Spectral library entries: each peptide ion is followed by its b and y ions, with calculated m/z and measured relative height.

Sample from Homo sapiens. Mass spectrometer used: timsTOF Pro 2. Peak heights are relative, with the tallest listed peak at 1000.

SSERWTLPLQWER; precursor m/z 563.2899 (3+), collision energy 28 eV
414.722/1000 = y6^2
618.299/811 = y4
646.294/729 = b5
731.383/865 = y5
747.342/270 = b6
828.436/622 = y6
860.426/784 = b7

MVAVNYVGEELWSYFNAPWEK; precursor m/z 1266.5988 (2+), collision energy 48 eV
231.116/150 = b2
302.153/137 = b3
401.222/775 = b4
559.287/1000 = y4
630.325/137 = y5
678.328/425 = b6
744.367/300 = y6
777.396/712 = b7
834.418/312 = b8
891.436/125 = y7
963.460/300 = b9
1054.499/525 = y8
1141.531/137 = y9
1327.611/125 = y10
1391.666/363 = b12
1478.698/137 = b13

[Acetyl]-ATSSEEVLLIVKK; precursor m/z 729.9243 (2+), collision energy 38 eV
215.103/504 = b2
275.208/452 = y2
302.135/87 = b3
374.276/200 = y3
389.167/191 = b4
487.360/487 = y4
518.209/469 = b5
600.444/374 = y5
647.252/104 = b6
713.528/1000 = y6
746.320/383 = b7
812.597/417 = y7
859.404/652 = b8
941.639/217 = y8
972.488/96 = b9
1070.682/209 = y9
1157.714/287 = y10
1244.746/191 = y11
1312.736/365 = b12
1345.794/96 = y12

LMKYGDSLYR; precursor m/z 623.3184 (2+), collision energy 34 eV
338.182/712 = y2
451.266/773 = y3
536.290/591 = b4
538.298/576 = y4
653.325/167 = y5
710.347/909 = y6
795.371/167 = b7
873.410/1000 = y7
1001.505/682 = y8
1132.546/727 = y9

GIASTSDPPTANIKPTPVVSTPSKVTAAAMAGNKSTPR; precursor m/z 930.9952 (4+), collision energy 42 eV
242.150/815 = b3
329.182/185 = b4
460.251/154 = y4
481.248/169 = y9^2
517.262/984 = b6
632.289/831 = b7
702.389/1000 = y6
729.341/354 = b8
830.448/508 = y8
894.475/154 = y18^2
923.999/431 = b19^2
961.488/831 = y9
1085.586/169 = y22^2
1103.563/185 = y11
1136.110/323 = y23^2
1174.600/446 = y12
1184.636/308 = y24^2
1275.647/861 = y13
1353.701/892 = b14
1362.247/154 = y27^2
1374.716/815 = y14

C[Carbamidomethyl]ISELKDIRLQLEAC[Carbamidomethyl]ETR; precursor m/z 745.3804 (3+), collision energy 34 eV
274.122/206 = b2
276.167/227 = y2
361.154/289 = b3
558.298/217 = b9^2
603.281/103 = b5
636.277/113 = y5
694.869/443 = y11^2
731.376/144 = b6
735.411/206 = b12^2
752.383/402 = y12^2
765.320/299 = y6
816.430/526 = y13^2
846.403/526 = b7
872.972/278 = y14^2
878.404/113 = y7
915.466/1000 = b15^2
937.494/227 = y15^2
979.987/113 = b16^2
981.010/855 = y16^2
1006.462/103 = y8
1119.546/340 = y9

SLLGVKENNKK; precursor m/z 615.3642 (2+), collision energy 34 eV
275.208/819 = y2
314.207/597 = b3
371.229/292 = b4
389.251/681 = y3
503.294/319 = y4
598.392/806 = b6
632.336/292 = y5
727.435/847 = b7
760.431/667 = y6
859.500/583 = y7
916.521/1000 = y8
955.521/319 = b9
1029.605/736 = y9
1083.616/319 = b10

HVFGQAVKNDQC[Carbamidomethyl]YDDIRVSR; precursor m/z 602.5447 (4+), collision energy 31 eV
237.135/533 = b2
315.706/750 = y5^2
361.219/533 = y3
441.224/200 = b4
548.780/750 = b10^2
569.283/817 = b5
592.280/417 = y9^2
630.405/233 = y5
640.320/967 = b6
656.309/883 = y10^2
739.389/617 = b7
745.432/167 = y6
770.844/417 = y12^2
834.892/550 = y13^2
884.426/1000 = y14^2
919.944/217 = y15^2
1086.019/167 = y18^2
1135.553/467 = y19^2

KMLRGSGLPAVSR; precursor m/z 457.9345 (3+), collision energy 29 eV
422.238/1000 = y9^2
422.247/343 = b8^2
432.257/806 = y4
529.309/880 = y5
529.328/761 = b4
556.830/746 = y11^2
642.393/896 = y6
699.415/597 = y7
730.403/776 = b7

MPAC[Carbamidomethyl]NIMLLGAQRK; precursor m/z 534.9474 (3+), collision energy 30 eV
280.169/1000 = y5^2
300.138/557 = b3
303.214/415 = y2
336.711/566 = y6^2
502.310/321 = y4
559.331/991 = y5
572.337/358 = y10^2
574.211/236 = b5
652.352/792 = y11^2
672.415/698 = y6
687.295/425 = b6
687.871/208 = y12^2
736.397/236 = y13^2
785.499/264 = y7
818.336/264 = b7
916.540/462 = y8
1143.667/123 = y10

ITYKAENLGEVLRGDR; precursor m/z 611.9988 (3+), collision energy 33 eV
506.297/385 = b4
564.810/323 = y10^2
577.334/662 = b5
629.331/338 = y11^2
664.849/1000 = y12^2
666.364/477 = b12^2
744.414/615 = b13^2
810.429/600 = y14^2
860.952/338 = y15^2

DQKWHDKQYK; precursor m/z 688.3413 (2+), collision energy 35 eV
244.093/412 = b2
310.176/1000 = y2
558.267/129 = b4
818.416/882 = y6
1004.495/694 = y7

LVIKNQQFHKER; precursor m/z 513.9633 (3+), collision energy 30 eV
213.160/359 = b2
285.161/252 = y4^2
304.162/311 = y2
326.244/243 = b3
358.696/515 = y5^2
432.257/466 = y3
543.776/476 = y8^2
569.315/622 = y4
607.823/1000 = y9^2
664.365/291 = y10^2
683.385/670 = b11^2
696.440/505 = b6
713.899/97 = y11^2
716.384/243 = y5
844.442/408 = y6
972.501/97 = y7
1086.544/466 = y8
1214.639/97 = y9